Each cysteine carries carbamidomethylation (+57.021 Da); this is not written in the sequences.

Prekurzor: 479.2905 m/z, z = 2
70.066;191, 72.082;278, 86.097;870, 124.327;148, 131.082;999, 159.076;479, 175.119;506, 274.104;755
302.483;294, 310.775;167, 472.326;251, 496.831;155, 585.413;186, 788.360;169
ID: SADVLALLR (very high)
Modifications: none | Mass error: +1.0 ppm | Explained intensity: 79% | Bonds covered: 5 of 8 | Precursor neutral mass: 956.566 Da | Stretches of unproven order: S1-A2, A6-L8
Peak identities:
131.08 a2+
86.10 imm(L/I)
274.10 b3+
175.12 y1+
159.08 b2+
72.08 imm(V)
472.33 y4+
585.41 y5+

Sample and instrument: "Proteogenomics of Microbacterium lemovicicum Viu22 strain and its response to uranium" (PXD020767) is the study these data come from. Sample source (organism): Microbacterium sp. LEw-1055. Recorded for this sample: strain: Viu22. The enzyme used for digestion was trypsin. Measured on Q Exactive HF.